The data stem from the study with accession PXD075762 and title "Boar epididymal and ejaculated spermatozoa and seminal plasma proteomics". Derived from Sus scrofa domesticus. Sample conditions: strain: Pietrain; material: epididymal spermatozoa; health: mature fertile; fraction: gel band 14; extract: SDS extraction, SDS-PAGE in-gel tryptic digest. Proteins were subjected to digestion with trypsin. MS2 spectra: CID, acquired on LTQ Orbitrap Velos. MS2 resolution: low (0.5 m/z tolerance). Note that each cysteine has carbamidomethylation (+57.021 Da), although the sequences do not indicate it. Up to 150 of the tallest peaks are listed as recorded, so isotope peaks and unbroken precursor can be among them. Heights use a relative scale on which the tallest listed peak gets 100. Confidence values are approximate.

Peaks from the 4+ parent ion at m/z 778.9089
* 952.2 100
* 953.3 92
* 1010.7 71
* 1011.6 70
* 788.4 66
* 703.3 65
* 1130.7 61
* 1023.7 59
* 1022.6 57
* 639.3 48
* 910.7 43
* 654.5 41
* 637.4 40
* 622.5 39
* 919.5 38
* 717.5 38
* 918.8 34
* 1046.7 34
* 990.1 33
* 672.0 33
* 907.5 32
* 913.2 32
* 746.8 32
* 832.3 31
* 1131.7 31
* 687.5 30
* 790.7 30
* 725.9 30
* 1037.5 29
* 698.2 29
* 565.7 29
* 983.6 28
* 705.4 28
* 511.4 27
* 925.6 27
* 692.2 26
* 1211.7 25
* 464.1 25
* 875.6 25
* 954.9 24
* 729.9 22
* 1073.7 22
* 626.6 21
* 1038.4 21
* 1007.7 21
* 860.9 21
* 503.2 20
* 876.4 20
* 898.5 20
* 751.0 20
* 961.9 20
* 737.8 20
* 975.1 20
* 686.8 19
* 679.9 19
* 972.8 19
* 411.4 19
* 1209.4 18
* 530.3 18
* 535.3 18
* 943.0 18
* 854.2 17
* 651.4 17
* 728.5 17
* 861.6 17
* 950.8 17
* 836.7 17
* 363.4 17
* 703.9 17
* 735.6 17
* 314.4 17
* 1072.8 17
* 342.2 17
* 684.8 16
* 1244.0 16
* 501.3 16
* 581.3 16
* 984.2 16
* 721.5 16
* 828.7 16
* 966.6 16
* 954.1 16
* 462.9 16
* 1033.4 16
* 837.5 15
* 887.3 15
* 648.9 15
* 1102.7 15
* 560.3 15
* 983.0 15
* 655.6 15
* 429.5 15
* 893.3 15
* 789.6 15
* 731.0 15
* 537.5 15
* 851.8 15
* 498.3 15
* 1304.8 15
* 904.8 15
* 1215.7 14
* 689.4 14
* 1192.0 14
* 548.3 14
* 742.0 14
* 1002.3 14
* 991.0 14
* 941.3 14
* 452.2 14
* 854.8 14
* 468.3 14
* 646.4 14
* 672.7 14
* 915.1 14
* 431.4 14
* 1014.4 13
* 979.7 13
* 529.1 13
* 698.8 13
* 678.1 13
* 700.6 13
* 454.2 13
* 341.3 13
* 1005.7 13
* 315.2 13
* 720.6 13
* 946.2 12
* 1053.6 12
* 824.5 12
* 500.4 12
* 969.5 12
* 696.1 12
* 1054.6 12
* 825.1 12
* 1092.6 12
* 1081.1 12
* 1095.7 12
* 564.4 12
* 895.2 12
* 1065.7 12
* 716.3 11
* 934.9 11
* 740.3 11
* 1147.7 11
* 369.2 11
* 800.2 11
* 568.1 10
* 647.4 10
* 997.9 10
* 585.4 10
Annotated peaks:
m/z 341.3: a3 or y3-18
m/z 369.2: b3
m/z 637.4: b6-17
m/z 639.3: b12^2+
m/z 654.5: b6
m/z 655.6: b6 isotope
m/z 703.3: b13^2+
m/z 717.5: y7
m/z 725.9: y14^2+
m/z 788.4: y8
m/z 789.6: y8 isotope
m/z 790.7: y15^2+
m/z 832.3: b15^2+
m/z 918.8: y17^2+ or b26^3+
m/z 925.6: y9 or a9
m/z 952.2: b27^3+
m/z 983.6: y18^2+
m/z 1010.7: b10
m/z 1022.6: y10
m/z 1147.7: b11
ID: VLRGVEVTVGHEQEEGGKWPHAGTAEVIK
Probability: 0.99
Not ruled out: none
PTMs: none
Chemical formula: C137H218N40O43
Calculated monoisotopic mass: 3111.6101 Da
Mass error: -1.2 ppm
Cleavages seen: 12 of 28
Neutral mass: 3111.606 Da
Stretches of unproven order: V1-R3, G4-E6, V7-G10, G16-W19, P20-H21, G23-V27, I28-K29